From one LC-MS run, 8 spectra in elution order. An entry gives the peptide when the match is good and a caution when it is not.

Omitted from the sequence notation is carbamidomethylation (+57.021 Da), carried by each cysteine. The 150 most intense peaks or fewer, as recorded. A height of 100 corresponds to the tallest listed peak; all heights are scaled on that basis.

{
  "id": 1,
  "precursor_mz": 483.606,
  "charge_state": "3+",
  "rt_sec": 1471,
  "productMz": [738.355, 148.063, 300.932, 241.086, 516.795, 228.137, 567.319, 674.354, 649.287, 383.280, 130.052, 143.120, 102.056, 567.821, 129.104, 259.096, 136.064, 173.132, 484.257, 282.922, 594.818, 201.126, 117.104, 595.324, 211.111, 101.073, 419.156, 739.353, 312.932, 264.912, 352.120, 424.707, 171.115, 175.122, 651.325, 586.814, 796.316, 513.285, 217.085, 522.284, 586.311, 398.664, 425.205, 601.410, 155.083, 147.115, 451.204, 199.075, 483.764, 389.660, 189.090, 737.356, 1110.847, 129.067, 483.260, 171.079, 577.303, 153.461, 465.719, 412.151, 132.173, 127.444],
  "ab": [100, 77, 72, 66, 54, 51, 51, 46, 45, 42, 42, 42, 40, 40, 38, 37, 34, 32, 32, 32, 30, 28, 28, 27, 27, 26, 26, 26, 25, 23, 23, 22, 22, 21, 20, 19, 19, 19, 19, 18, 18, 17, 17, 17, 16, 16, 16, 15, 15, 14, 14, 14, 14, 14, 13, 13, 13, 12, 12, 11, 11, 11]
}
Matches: no confident match
Neutral mass: 1447.796 Da

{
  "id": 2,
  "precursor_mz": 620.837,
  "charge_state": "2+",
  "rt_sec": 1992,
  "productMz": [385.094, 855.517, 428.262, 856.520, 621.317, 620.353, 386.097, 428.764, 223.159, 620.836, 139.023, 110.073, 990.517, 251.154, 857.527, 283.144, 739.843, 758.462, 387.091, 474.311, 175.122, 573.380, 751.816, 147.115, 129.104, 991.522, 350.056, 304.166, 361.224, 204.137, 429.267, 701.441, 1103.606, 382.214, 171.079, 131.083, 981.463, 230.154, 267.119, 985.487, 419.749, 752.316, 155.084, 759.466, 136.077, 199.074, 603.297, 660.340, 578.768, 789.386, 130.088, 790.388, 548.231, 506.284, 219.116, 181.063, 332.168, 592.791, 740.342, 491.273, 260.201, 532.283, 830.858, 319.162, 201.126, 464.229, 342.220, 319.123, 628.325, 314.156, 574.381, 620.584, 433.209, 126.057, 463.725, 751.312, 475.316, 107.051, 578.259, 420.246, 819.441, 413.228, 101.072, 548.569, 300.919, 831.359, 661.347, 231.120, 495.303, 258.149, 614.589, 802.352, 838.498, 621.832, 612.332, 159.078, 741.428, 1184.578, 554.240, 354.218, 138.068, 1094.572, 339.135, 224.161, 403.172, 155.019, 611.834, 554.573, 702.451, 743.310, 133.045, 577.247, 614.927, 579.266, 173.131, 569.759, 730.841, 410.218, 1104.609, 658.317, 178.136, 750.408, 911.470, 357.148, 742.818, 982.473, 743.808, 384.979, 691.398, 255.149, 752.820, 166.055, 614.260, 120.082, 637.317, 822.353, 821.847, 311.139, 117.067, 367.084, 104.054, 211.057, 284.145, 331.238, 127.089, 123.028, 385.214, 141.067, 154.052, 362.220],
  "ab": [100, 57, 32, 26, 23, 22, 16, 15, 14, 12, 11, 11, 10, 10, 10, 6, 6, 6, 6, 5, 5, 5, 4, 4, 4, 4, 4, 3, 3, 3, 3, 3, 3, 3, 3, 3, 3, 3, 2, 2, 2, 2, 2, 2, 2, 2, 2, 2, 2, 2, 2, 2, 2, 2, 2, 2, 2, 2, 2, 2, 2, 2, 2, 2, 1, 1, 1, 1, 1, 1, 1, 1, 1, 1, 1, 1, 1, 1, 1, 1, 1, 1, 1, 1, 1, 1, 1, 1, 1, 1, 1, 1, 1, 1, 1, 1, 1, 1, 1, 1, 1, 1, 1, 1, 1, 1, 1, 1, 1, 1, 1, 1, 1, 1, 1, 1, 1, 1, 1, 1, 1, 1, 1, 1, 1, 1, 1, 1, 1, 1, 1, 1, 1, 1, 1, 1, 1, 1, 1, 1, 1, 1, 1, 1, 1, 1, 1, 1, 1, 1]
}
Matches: unidentified
Neutral mass: 1239.659 Da

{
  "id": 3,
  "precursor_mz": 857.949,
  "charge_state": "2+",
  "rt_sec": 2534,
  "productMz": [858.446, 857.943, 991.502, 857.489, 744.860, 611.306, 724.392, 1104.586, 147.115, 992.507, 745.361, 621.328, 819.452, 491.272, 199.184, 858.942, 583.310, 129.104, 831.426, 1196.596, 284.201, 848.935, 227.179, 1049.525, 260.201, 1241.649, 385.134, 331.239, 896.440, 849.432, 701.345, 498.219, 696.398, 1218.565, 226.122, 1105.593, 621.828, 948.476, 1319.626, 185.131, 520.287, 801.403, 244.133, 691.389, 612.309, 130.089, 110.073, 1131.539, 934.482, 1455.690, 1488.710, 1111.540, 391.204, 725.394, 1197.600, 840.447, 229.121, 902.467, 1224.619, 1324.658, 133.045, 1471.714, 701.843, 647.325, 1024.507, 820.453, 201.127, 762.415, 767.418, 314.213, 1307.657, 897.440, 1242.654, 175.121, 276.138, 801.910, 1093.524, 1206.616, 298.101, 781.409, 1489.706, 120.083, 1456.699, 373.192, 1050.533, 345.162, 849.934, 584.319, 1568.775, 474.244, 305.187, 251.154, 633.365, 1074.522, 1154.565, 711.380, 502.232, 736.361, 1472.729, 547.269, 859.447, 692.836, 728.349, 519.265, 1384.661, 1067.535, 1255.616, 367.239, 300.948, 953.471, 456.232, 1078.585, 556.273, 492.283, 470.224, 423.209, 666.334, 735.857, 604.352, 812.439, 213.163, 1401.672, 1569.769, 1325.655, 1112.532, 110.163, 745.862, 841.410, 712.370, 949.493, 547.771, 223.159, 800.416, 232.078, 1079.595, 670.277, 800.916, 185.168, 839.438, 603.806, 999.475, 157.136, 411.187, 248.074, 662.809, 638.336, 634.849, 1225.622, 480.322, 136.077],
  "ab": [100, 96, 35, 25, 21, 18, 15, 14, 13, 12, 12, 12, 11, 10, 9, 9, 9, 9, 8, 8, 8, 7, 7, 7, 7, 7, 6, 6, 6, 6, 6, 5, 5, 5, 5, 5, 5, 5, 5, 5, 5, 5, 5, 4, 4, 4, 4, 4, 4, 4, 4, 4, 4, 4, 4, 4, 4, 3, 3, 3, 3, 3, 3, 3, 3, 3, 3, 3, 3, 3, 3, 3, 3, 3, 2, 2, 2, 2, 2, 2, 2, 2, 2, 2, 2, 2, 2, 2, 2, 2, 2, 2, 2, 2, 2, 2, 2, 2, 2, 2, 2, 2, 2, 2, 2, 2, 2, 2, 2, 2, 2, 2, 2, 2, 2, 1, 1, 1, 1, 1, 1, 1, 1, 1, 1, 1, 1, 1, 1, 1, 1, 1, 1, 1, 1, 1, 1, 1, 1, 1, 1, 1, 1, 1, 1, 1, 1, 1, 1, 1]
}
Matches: not identified
Neutral mass: 1713.883 Da

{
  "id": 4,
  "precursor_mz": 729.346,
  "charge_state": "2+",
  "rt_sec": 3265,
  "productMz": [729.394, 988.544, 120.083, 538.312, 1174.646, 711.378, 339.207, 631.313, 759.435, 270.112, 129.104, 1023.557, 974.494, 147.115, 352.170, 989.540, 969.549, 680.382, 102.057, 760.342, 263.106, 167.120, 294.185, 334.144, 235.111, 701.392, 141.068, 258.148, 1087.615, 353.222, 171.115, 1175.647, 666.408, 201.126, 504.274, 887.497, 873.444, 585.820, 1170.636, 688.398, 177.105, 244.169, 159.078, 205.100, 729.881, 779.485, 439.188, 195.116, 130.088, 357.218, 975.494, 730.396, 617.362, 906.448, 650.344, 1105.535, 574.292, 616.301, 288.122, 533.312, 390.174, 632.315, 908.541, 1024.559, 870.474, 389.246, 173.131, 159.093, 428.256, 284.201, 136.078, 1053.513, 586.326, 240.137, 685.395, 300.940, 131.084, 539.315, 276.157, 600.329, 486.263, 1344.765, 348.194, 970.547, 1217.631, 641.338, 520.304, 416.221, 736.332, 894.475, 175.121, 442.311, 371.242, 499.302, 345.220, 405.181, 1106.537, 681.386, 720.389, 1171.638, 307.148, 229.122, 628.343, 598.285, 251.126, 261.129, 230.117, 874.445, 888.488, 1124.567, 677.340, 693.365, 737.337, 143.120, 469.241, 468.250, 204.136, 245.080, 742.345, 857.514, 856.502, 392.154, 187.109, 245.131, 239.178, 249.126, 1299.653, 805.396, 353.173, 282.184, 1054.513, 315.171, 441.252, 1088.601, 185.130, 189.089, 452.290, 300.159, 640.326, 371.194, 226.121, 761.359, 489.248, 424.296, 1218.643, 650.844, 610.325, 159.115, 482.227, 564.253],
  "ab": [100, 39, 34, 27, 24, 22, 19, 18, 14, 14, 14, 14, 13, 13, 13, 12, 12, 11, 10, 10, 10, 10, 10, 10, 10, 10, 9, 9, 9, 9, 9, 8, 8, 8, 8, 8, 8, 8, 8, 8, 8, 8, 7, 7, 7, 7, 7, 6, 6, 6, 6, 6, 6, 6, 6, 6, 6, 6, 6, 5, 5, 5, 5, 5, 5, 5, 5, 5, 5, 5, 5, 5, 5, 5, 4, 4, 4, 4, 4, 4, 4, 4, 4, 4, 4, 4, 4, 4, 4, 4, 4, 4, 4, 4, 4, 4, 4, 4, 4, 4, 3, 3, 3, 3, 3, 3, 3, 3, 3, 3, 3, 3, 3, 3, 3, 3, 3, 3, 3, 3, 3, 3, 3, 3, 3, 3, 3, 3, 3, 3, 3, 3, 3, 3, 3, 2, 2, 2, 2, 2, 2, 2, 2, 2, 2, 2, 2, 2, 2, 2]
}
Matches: not identified
Neutral mass: 1456.677 Da

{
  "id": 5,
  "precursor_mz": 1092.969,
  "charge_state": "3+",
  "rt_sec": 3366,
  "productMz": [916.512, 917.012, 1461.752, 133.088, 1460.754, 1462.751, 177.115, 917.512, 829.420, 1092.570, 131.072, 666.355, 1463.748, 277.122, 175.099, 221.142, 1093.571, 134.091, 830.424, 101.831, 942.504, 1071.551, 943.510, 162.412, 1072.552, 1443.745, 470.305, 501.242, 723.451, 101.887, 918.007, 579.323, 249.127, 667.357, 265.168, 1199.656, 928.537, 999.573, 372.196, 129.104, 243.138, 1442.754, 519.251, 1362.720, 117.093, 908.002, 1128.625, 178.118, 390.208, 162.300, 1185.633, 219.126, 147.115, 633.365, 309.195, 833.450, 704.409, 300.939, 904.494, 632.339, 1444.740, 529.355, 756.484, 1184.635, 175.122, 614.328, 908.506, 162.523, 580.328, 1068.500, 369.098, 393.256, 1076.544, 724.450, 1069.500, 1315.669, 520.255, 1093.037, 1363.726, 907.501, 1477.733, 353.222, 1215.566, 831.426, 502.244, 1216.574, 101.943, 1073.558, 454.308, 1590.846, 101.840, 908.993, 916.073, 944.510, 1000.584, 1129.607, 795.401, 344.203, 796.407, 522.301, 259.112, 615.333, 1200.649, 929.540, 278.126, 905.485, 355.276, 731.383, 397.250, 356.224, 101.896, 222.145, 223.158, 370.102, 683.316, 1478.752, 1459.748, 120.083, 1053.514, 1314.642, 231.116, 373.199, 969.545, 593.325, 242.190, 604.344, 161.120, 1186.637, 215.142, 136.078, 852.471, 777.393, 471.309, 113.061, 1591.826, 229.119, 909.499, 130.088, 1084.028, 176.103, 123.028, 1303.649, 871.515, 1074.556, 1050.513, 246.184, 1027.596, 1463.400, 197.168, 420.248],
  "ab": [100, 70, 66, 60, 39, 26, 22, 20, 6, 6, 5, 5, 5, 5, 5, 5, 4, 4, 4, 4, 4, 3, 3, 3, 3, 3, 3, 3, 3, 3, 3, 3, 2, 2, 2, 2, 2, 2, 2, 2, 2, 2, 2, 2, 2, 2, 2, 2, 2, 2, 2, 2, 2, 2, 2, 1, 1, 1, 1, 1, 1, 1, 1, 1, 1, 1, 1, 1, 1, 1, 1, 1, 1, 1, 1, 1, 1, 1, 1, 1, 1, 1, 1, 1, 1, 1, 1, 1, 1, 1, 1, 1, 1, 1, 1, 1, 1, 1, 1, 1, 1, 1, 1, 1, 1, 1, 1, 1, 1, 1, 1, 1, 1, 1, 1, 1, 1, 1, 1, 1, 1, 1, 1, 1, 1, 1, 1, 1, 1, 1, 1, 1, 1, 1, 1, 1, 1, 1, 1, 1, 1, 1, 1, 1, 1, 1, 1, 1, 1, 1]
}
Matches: unidentified
Neutral mass: 3275.885 Da

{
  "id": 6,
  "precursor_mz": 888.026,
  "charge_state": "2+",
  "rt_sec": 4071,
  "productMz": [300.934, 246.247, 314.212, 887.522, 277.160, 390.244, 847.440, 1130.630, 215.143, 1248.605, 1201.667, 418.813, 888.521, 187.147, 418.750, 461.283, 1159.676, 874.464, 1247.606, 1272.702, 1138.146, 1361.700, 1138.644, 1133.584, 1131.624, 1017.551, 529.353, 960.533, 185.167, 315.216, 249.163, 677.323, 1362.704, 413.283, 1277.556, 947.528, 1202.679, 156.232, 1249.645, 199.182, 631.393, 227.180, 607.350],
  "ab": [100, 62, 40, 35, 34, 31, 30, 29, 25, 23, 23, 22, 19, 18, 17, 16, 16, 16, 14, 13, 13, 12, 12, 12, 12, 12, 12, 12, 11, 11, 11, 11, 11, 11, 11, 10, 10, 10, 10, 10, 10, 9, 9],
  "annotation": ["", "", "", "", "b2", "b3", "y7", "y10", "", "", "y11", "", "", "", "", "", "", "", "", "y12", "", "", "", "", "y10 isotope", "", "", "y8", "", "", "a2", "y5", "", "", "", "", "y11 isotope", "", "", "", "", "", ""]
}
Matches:
* YLILAAGLIGIDQWTK - very strong
Mods: none
Calculated mass: 1774.0029 Da
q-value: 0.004
Neutral mass: 1774.037 Da

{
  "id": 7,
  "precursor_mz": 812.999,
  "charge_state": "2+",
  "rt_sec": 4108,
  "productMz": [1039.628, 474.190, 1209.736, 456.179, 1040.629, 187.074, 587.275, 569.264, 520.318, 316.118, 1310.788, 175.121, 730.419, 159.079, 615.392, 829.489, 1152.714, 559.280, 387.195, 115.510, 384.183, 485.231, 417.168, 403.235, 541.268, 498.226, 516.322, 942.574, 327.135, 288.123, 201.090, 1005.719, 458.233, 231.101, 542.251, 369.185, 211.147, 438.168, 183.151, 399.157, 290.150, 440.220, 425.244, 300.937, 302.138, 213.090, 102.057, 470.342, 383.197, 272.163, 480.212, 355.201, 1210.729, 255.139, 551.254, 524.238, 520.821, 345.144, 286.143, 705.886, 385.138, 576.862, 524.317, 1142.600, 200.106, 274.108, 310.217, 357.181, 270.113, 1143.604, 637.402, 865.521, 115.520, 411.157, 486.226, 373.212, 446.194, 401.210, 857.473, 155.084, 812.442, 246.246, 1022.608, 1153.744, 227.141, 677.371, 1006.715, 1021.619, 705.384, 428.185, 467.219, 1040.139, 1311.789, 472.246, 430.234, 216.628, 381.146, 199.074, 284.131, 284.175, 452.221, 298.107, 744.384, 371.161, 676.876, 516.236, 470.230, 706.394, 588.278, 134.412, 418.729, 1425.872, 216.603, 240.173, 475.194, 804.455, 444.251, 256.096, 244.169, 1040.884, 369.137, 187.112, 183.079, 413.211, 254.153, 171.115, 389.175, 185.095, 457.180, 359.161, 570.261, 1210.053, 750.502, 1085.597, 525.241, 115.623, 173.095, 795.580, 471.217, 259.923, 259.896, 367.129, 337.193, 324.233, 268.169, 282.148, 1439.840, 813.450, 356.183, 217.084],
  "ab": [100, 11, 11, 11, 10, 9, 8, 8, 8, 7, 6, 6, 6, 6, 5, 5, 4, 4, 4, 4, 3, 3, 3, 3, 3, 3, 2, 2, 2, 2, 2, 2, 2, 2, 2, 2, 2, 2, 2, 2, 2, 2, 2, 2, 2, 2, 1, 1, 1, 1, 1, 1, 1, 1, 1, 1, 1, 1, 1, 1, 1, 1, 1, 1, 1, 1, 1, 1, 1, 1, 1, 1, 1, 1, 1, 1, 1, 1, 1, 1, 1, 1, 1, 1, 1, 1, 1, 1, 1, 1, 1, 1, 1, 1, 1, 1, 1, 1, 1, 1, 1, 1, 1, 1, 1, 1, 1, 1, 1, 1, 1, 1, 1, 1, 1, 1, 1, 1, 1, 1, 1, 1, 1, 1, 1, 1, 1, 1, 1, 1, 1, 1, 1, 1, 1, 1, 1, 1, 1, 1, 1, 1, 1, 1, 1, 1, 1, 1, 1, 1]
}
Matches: unknown
Neutral mass: 1623.983 Da

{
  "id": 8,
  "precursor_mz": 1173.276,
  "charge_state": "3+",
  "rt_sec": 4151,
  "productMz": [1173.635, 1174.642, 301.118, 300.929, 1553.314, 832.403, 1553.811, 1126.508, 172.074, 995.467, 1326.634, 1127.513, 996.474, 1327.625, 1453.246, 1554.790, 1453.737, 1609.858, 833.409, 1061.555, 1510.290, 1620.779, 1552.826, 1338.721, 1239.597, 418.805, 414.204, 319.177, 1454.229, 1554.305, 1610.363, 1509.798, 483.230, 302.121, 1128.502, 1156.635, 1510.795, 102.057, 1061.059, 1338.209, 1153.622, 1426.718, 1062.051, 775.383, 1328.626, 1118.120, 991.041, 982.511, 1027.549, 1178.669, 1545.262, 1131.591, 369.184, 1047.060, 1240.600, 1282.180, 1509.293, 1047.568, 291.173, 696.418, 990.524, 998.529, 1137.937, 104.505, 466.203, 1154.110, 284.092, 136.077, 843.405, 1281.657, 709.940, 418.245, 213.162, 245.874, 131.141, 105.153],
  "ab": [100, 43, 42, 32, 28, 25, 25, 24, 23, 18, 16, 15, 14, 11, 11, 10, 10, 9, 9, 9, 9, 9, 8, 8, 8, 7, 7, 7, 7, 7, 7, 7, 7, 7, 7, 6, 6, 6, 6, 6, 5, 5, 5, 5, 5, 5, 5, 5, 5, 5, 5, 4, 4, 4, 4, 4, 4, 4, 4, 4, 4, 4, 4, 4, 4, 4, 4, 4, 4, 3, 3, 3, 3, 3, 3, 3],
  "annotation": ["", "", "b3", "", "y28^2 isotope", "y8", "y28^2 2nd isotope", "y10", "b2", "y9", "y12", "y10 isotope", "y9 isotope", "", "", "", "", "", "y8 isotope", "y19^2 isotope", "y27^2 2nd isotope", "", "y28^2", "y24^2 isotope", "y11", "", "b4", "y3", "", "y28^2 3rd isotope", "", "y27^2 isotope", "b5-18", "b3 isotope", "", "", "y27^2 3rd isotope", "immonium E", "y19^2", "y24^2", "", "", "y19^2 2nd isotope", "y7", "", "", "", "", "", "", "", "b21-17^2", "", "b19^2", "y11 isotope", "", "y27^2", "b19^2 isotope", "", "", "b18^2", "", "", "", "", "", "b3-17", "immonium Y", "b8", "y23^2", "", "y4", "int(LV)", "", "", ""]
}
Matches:
* NGEISLNDLQEALRPDTILVSIMYGNNEVGSR - very strong
Mods: none
Calculated mass: 3516.7519 Da
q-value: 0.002
Neutral mass: 3516.806 Da

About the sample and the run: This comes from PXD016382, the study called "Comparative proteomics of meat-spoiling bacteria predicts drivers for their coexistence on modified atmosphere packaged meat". Sample conditions: material: bacterial cells; medium: meat simulation medium; time: exponential growth phase. The digest was prepared with trypsin. Peptides were fragmented with HCD and the spectra were recorded on Q Exactive HF-X.